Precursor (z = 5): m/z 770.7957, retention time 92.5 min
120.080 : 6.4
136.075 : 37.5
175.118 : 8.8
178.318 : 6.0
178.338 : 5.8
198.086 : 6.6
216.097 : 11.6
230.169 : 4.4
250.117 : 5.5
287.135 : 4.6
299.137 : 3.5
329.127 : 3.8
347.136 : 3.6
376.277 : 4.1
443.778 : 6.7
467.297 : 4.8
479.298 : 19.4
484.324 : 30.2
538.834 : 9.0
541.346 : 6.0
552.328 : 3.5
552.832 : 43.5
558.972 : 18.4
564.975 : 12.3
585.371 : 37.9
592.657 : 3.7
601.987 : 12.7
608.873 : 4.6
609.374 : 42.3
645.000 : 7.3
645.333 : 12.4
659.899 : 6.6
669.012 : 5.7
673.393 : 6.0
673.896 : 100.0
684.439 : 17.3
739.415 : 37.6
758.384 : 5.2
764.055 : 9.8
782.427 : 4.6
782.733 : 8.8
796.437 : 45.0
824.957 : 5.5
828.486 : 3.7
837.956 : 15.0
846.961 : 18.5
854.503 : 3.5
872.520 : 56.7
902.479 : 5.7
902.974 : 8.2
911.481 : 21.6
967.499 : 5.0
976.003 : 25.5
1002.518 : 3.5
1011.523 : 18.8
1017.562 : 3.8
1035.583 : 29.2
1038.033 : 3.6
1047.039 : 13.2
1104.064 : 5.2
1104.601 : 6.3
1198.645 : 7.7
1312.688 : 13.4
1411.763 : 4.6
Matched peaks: 673.896 b8(2+); 872.520 y8; 796.437 b10(2+); 552.832 b6(2+); 609.374 b7(2+); 585.371 y5; 739.415 b9(2+); 136.075 immonium Y; 484.324 y4; 1035.583 y9; 976.003 b13(2+); 911.481 b12(2+); 479.298 b5(2+); 1011.523 b14(2+); 846.961 b11(2+); 684.439 y6; 837.956 b11-18(2+); 1312.688 y11; 1047.039 b15(2+); 216.097 internal NT; 175.118 y1; 902.974 b12-17(2+); 1198.645 y10; 443.778 b4(2+); 198.086 internal NT-18; 120.080 immonium F; 902.479 b12-18(2+); 1104.064 b16(2+); 467.297 y4-17; 287.135 internal ANT; 1411.763 y12; 230.169 tag ion; 329.127 internal MNT-18; 347.136 internal MNT; 1038.033 b15-18(2+); 854.503 y8-18; 1002.518 b14-18(2+)
Peptide: (tmt)-GK(tmt)NQAFIEMNTEEAANTMVNYYTSVTPVLR [0.99]
PTMs: a TMT 6/10/11-plex tag on the N-terminus and a TMT 6/10/11-plex tag on K2; Precursor error: -1.6 ppm; Backbone bonds with an ion: 22 of 29; From protein: Polypyrimidine tract-binding protein 1 (PTBP1, P26599)

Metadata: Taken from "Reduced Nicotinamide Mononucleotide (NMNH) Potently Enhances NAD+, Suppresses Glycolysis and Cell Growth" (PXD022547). organism=Homo sapiens. Experimental condition: material: cultured cells. Cleavage enzyme: trypsin. Mass spectrometer Orbitrap Fusion Lumos, fragmentation HCD.